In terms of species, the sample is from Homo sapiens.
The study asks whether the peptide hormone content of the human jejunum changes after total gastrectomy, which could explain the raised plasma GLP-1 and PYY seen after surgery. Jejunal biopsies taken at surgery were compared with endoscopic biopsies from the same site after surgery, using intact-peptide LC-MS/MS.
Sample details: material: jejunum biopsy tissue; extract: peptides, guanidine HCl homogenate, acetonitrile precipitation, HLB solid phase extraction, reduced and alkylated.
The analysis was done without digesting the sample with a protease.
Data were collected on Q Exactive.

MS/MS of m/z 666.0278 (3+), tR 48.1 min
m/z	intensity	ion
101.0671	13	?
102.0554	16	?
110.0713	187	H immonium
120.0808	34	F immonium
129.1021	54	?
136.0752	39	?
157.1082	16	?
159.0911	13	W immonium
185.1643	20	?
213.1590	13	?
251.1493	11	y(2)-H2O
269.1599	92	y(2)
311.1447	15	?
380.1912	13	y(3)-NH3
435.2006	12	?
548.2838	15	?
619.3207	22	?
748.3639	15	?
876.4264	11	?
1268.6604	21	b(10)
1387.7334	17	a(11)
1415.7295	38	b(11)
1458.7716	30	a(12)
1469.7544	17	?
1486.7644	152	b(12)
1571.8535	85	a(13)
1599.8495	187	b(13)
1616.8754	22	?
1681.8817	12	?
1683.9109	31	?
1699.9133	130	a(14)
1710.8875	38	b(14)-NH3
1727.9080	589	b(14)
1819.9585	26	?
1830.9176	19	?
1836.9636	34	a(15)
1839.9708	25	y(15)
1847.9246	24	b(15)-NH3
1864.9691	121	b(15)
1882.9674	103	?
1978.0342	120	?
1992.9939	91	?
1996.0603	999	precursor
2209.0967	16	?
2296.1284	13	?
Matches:
1) RPPQFTRAQWFAIQHI: 90%
PTMs: none; Calculated mass: 1995.0591 Da; Error: +1.2 ppm; Explained intensity: 80%; Backbone bonds with an ion: 7 of 15; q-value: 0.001; From protein: Eosinophil cationic protein (RNASE3, P12724); Location: 28-43; Stretches of unproven order: P2-W10